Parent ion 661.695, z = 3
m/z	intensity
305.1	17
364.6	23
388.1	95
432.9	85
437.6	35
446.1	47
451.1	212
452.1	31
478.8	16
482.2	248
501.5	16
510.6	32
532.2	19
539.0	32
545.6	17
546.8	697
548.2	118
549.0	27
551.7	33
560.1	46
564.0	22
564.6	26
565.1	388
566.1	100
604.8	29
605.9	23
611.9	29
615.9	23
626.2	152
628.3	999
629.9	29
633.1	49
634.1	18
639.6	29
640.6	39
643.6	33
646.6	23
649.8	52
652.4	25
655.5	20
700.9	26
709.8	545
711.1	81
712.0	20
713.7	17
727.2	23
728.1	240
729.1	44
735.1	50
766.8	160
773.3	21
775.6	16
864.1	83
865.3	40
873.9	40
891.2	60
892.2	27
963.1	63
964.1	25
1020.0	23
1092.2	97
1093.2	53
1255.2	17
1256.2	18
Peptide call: (+304.21)-SFPVEVEYYNK(+304.21) (prob. 0.99)
Mods: a TMTpro tag on the N-terminus and a TMTpro tag on K11; Intensity explained: 79%; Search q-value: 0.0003; Stretches of unproven order: S1-F2, P3-V4
Peaks accounted for: 432.9 [b_5++ or y_1-H2O]; 446.1 [y_4++]; 451.1 [y_1]; 452.1 [y_1 13C]; 482.2 [b_6++]; 510.6 [y_5++]; 539.0 [b_2]; 546.8 [b_7++]; 548.2 [y_2-NH3]; 560.1 [y_6++]; 565.1 [y_2]; 566.1 [y_2 13C]; 628.3 [b_8++]; 709.8 [b_9++]; 711.1 [y_3-NH3]; 712.0 [y_3-NH3 13C]; 728.1 [y_3]; 729.1 [y_3 13C]; 735.1 [b_4]; 766.8 [b_10++]; 864.1 [b_5]; 865.3 [b_5 13C]; 891.2 [y_4]; 892.2 [y_4 13C]; 1092.2 [b_7]; 1093.2 [b_7 13C]

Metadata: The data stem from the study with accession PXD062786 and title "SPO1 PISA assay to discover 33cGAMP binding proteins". Species sampled: Bacillus phage SPO1. Recorded for this sample: material: phage-infected cell lysate; extract: soluble protein after heat treatment (PISA); multiplexed conditions: buffer control, 3′3′-cGAMP 200 µM, 3′3′-cGG 200 µM; heat gradient 48–58 °C. Digest: trypsin. Spectra were recorded on Orbitrap Eclipse using CID fragmentation. Low-resolution MS/MS; allow 0.5 m/z on fragment masses.